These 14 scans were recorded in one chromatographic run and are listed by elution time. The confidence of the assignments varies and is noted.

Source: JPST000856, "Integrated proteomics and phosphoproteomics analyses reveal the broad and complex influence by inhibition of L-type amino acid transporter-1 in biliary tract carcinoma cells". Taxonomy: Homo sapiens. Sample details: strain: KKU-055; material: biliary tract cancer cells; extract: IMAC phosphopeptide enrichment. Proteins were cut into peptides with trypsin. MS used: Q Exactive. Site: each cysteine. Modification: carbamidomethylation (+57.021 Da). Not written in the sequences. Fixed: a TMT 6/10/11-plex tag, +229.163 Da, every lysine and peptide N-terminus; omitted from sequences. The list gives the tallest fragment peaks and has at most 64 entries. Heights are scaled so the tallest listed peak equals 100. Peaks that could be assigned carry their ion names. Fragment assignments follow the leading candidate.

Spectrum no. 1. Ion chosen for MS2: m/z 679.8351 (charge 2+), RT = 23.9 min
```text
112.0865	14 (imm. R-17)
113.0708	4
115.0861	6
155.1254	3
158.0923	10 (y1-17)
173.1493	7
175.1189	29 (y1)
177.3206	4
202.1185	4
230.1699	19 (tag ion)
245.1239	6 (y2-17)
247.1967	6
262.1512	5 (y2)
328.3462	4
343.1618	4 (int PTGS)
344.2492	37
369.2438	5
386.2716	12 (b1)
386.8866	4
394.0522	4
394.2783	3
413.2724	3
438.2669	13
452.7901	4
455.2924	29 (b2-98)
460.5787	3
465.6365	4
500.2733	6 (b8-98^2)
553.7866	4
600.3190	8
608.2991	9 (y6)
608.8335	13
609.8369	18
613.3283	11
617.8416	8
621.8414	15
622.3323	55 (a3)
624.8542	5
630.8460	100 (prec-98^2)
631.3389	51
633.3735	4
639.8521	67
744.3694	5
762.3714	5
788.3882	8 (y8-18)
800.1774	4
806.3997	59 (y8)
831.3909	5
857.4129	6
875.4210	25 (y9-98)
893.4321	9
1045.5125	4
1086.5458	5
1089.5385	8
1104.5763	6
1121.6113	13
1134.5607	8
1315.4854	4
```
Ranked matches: {"RS[+79.9663]PTGSTTSR": "99%"}
Error: +0.2 ppm; Intensity explained: 49%; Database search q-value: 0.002; Protein match: CLIP-associating protein 1 (CLASP1, Q7Z460); Location: 571-580; Observed mass: 1357.656 Da

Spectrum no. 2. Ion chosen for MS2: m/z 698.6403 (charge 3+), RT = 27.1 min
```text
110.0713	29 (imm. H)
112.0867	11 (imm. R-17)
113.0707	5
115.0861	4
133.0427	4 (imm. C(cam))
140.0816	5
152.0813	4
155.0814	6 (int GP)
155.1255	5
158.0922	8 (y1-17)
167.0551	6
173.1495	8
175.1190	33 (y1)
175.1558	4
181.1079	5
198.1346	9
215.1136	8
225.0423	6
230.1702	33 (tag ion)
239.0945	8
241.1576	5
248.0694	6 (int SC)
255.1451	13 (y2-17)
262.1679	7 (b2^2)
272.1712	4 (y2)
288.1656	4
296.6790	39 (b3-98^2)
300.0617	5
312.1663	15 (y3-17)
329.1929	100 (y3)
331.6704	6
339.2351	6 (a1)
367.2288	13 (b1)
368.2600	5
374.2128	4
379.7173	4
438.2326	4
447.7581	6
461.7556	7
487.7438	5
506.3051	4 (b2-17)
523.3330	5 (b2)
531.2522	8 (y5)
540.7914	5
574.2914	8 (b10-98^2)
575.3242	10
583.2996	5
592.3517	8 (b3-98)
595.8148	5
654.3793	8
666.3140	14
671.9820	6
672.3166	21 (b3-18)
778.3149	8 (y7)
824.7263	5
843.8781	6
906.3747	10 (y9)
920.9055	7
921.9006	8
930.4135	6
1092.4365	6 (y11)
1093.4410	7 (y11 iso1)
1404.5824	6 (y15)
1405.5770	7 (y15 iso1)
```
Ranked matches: {"HRS[+79.9663]PSGAGEGASCSDGPR": "99%"}
Error: +2.0 ppm; Intensity explained: 66%; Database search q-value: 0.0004; Protein match: G protein-regulated inducer of neurite outgrowth 1 (GPRIN1, Q7Z2K8); Location: 71-88; Observed mass: 2092.899 Da

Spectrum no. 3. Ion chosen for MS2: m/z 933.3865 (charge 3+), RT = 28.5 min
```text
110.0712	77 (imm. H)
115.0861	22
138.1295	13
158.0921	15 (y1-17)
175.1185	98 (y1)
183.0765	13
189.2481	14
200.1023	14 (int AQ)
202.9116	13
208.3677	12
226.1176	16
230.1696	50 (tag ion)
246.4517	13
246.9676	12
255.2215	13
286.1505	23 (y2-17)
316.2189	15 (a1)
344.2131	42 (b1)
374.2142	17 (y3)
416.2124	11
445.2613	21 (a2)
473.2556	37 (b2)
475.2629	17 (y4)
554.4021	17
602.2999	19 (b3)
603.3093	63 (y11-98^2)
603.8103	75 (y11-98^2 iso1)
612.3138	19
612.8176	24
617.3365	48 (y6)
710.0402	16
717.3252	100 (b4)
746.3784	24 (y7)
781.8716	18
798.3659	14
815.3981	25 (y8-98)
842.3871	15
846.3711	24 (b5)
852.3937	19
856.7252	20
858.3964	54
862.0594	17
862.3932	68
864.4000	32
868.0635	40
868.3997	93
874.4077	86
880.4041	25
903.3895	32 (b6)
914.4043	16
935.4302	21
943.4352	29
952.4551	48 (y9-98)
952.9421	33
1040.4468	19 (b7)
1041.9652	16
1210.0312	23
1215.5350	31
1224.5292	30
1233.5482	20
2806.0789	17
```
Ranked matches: {"NEEDEGHSNSS[+79.9663]PRHS[+79.9663]EAATAQR": "80%", "NEEDEGHS[+79.9663]NSSPRHS[+79.9663]EAATAQR": "10%", "NEEDEGHSNS[+79.9663]SPRHS[+79.9663]EAATAQR": "5%"}
Same sequence; the site is what is uncertain.
Protein match: Heterogeneous nuclear ribonucleoprotein D0 (HNRNPD, Q14103); Location: 73-94; Observed mass: 2797.138 Da

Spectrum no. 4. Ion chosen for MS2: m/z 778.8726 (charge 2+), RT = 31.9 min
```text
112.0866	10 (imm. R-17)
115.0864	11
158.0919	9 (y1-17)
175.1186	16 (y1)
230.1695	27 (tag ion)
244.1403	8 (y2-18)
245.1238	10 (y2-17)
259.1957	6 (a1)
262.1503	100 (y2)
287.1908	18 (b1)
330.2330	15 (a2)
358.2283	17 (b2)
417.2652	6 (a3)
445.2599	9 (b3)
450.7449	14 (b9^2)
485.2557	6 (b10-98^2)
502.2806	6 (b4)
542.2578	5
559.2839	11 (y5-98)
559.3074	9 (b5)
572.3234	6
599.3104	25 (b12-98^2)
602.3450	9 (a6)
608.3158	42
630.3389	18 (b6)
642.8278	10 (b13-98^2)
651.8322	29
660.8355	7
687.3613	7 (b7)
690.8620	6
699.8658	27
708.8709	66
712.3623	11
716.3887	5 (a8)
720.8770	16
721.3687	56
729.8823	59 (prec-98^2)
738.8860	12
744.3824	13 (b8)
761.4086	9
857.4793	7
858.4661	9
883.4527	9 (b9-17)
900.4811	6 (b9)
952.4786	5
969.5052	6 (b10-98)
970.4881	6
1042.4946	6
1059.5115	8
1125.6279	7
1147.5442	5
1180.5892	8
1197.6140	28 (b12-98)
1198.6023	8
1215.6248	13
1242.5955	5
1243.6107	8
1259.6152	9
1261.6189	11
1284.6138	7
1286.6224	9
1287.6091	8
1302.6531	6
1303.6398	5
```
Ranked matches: {"GASGGAGGRS[+79.9663]LDSR": "85%", "GASGGAGGRSLDS[+79.9663]R": "10%"}
Same sequence; the site is what is uncertain.
Error: -0.0 ppm; Intensity explained: 52%; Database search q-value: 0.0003; Protein match: TSC22 domain family protein 4 (TSC22D4, Q9Y3Q8); Location: 114-127; Observed mass: 1555.731 Da

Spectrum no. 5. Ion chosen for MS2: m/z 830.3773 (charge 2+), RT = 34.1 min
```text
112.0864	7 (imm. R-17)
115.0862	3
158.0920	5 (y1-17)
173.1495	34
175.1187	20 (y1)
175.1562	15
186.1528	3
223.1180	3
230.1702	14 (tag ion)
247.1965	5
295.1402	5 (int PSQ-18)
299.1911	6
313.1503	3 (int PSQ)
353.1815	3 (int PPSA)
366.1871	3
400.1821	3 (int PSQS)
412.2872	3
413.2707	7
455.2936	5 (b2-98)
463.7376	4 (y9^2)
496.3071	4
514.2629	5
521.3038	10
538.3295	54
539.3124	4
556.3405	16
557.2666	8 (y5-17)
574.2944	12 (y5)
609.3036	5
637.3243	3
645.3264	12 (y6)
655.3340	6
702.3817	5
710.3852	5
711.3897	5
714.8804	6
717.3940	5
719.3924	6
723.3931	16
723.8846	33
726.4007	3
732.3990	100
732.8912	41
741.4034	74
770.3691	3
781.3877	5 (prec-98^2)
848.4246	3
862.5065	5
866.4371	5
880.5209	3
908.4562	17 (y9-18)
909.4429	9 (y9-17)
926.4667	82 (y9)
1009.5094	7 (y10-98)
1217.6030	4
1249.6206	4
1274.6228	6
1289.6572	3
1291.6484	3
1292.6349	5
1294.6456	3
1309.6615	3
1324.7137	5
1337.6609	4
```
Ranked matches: {"S[+79.9663]RT[+79.9663]PPSAPSQSR": "75%", "S[+79.9663]RTPPS[+79.9663]APSQSR": "15%"}
Same sequence; the site is what is uncertain.
Protein match: Serine/arginine repetitive matrix protein 2 (SRRM2, Q9UQ35); Location: 2407-2418; Observed mass: 1658.740 Da

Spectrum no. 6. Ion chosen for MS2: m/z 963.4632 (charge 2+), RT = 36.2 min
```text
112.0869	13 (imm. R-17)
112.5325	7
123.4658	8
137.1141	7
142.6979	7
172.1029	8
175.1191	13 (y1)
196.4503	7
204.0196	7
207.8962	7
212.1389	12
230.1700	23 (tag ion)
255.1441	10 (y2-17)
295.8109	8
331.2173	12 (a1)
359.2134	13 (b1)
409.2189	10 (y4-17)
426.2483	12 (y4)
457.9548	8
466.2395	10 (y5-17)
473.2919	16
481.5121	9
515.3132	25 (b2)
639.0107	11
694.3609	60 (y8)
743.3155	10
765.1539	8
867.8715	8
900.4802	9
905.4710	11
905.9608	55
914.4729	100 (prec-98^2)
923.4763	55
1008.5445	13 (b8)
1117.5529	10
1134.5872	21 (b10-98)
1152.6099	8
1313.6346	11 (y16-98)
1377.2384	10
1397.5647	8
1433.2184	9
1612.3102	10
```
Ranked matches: {"ERGPGPGQGS[+79.9663]PGGGPGPR": "90%"}
Error: +0.6 ppm; Intensity explained: 51%; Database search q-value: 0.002; Protein match: Probable tRNA (uracil-O(2)-)-methyltransferase (TRMT44, Q8IYL2); Location: 69-86; Observed mass: 1924.912 Da

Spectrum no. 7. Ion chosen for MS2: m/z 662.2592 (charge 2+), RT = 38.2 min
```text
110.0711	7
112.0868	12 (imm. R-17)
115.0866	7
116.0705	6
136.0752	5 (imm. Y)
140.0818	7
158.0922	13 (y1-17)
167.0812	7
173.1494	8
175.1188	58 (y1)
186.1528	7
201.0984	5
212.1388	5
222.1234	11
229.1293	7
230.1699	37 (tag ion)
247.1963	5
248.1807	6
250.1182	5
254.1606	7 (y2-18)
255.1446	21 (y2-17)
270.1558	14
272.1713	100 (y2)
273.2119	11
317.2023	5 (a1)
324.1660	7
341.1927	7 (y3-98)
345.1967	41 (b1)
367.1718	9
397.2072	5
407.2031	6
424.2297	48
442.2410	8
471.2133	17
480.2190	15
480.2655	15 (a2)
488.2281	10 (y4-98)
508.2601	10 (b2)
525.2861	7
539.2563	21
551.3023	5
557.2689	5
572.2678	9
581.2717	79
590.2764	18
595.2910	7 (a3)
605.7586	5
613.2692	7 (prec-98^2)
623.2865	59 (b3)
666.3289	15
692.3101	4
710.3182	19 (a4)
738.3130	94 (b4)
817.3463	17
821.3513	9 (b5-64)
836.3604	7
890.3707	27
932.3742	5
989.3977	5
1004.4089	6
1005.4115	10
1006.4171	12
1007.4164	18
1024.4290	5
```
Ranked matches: {"DYDDM[+15.9949]S[+79.9663]PR": "99%"}
Error: -1.1 ppm; Intensity explained: 51%; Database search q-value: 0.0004; Protein match: Heterogeneous nuclear ribonucleoprotein K (HNRNPK, P61978); Location: 279-286; Observed mass: 1322.504 Da

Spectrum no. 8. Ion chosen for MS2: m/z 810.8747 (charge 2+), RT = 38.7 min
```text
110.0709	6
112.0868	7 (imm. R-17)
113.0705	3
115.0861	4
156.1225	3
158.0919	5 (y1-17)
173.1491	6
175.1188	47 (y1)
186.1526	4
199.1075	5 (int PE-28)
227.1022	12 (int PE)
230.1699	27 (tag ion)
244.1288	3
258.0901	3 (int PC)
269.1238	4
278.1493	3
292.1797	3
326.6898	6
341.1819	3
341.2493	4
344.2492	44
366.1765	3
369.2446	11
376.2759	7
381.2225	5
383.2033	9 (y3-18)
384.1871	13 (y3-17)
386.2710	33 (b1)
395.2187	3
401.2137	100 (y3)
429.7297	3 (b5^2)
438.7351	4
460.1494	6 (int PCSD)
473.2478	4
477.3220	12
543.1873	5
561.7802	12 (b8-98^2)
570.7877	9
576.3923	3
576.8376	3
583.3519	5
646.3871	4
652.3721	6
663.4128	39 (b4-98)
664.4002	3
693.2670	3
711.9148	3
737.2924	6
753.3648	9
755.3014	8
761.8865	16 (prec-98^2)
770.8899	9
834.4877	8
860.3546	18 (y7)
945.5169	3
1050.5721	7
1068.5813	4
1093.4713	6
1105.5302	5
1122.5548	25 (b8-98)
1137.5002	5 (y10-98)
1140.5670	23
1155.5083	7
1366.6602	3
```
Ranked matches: {"RPPT[+79.9663]PCSDPER": "95%"}
Error: +1.1 ppm; Intensity explained: 57%; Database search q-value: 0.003; Protein match: HIRA-interacting protein 3 (HIRIP3, Q9BW71); Location: 81-91; Observed mass: 1619.735 Da

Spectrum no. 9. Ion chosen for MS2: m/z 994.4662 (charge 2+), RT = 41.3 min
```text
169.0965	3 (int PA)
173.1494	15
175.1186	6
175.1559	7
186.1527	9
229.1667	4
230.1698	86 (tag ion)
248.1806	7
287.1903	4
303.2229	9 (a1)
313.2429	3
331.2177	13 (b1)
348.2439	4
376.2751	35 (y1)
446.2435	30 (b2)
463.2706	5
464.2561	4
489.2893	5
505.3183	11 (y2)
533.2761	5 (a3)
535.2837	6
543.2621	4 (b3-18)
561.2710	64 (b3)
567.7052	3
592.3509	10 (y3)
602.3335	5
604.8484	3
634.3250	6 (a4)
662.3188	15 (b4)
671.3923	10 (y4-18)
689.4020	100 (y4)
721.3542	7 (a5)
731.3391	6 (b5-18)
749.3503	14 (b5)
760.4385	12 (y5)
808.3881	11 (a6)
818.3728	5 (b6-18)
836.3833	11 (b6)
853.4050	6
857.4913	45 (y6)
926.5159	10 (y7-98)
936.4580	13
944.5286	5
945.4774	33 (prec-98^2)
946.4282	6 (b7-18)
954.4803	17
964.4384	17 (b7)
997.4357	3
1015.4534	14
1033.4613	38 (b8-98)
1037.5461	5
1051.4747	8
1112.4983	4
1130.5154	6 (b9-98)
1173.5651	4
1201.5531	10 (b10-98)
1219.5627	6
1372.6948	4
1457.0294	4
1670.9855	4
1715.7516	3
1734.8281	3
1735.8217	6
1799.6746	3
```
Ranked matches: {"TDDTSSQS[+79.9663]PAPSEK": "99%"}
Error: -0.5 ppm; Intensity explained: 76%; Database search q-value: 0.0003; Protein match: Ski oncogene (SKI, P12755); Location: 336-349; Observed mass: 1986.918 Da

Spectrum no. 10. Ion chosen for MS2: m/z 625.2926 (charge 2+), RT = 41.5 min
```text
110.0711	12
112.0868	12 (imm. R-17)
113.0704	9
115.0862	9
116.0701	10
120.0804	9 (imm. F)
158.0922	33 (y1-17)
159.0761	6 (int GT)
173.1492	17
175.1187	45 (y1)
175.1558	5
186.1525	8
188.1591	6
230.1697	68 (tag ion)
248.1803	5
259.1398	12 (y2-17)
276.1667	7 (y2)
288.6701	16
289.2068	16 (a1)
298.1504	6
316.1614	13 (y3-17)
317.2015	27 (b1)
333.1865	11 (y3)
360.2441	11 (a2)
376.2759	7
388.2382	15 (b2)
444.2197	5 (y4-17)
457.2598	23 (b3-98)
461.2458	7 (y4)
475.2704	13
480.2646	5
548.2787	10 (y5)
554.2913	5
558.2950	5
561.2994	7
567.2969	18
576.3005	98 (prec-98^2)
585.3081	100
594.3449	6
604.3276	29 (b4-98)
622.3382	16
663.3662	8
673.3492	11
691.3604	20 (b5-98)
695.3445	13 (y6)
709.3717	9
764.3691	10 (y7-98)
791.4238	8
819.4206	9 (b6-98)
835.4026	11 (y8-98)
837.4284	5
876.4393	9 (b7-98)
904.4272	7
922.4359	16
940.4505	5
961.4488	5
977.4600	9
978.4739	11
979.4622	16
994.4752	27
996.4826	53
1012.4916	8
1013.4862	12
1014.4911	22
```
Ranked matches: {"SAS[+79.9663]FSQGTR": "75%", "SASFS[+79.9663]QGTR": "20%"}
Same sequence; the site is what is uncertain.
Protein match: GRB2-associated-binding protein 2 (GAB2, Q9UQC2); Location: 208-216; Observed mass: 1248.571 Da

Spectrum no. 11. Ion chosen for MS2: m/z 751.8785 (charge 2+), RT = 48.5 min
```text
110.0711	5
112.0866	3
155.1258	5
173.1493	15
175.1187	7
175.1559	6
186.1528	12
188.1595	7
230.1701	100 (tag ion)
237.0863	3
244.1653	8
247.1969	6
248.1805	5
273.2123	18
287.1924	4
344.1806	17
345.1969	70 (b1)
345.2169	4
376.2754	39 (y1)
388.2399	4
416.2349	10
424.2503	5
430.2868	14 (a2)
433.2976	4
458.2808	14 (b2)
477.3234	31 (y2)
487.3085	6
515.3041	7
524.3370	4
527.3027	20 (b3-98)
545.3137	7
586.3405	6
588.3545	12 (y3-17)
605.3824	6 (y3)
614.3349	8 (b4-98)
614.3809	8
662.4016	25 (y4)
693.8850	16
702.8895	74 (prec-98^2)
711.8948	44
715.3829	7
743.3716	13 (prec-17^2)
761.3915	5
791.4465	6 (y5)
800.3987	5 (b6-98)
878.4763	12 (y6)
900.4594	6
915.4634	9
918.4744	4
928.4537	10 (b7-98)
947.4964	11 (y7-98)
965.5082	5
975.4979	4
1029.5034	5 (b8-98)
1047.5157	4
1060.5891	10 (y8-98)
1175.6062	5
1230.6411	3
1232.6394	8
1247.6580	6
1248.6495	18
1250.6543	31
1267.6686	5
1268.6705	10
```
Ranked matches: {"DLS[+79.9663]SEGQTK": "70%", "DLSS[+79.9663]EGQTK": "30%"}
Same sequence; the site is what is uncertain.
Protein match: Centromere protein Q (CENPQ, Q7L2Z9); Location: 48-56; Observed mass: 1501.742 Da

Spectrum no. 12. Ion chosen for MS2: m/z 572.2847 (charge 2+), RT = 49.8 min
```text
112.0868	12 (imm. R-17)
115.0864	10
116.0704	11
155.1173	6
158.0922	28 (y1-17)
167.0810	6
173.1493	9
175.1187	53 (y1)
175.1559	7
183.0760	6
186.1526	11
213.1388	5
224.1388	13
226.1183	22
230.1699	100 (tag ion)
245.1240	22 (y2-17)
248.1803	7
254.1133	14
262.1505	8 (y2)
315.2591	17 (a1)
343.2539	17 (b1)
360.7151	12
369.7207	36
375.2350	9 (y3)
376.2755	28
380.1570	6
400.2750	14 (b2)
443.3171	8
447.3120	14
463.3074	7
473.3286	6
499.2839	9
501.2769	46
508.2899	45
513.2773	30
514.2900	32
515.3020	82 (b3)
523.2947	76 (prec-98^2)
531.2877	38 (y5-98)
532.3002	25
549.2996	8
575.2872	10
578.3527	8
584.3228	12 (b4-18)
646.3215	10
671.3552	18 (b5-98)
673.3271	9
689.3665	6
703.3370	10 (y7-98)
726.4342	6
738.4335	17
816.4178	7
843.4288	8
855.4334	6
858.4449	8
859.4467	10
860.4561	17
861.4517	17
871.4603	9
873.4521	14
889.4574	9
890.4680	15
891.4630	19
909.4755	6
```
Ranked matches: {"LGDSS[+79.9663]LSR": "65%", "LGDS[+79.9663]SLSR": "30%"}
Same sequence; the site is what is uncertain.
Protein match: Eukaryotic translation initiation factor 3 subunit A (EIF3A, Q14152); Location: 878-885; Observed mass: 1142.555 Da

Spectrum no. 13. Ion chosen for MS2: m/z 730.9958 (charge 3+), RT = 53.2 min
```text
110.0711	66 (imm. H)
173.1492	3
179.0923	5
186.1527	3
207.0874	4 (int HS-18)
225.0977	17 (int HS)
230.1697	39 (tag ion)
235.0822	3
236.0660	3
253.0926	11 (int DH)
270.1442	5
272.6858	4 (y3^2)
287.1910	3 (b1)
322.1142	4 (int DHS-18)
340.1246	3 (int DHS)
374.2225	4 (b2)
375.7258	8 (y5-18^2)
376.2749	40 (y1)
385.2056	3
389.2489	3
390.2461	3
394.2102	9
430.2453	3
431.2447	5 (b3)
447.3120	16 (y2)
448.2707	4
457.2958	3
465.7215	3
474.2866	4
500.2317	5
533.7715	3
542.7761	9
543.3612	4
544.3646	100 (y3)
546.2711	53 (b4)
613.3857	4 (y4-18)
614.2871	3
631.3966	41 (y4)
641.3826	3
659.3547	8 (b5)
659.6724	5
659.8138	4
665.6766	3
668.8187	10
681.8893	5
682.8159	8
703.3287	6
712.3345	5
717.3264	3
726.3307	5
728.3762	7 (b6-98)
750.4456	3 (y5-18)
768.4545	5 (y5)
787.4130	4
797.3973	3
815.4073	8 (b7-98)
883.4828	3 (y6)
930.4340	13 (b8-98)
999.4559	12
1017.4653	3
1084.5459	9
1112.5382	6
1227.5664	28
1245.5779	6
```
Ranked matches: {"GSGDIS[+79.9663]SDS[+79.9663]IDHSPAK": "35%", "GSGDIS[+79.9663]SDSIDHS[+79.9663]PAK": "20%", "GSGDISS[+79.9663]DS[+79.9663]IDHSPAK": "20%", "GSGDISS[+79.9663]DSIDHS[+79.9663]PAK": "15%"}
Same sequence; the site is what is uncertain.
Protein match: Histone-lysine N-methyltransferase SUV39H2 (SUV39H2, Q9H5I1); Location: 376-391; Observed mass: 2189.966 Da

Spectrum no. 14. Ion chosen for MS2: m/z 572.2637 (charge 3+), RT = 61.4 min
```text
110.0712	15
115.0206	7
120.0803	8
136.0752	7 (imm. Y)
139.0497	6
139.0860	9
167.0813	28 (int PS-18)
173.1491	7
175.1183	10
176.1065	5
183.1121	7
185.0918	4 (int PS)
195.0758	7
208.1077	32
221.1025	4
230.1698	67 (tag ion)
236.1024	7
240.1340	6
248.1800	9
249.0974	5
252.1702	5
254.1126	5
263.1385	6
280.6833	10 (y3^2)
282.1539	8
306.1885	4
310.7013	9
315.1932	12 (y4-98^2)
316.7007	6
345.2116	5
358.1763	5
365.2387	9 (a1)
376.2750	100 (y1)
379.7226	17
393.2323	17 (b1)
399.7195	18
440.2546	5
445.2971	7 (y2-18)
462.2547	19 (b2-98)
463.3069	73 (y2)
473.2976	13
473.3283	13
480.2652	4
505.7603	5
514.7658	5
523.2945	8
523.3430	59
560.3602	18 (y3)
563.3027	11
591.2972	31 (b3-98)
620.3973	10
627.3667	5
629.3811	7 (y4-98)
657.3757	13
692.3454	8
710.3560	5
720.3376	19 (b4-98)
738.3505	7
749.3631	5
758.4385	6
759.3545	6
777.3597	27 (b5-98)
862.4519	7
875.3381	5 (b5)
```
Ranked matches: {"YS[+79.9663]EEGLS[+79.9663]PSK": "99%"}
Error: +1.4 ppm; Intensity explained: 52%; Protein match: Bromodomain adjacent to zinc finger domain protein 2A (BAZ2A, Q9UIF9); Location: 1777-1786; Observed mass: 1713.769 Da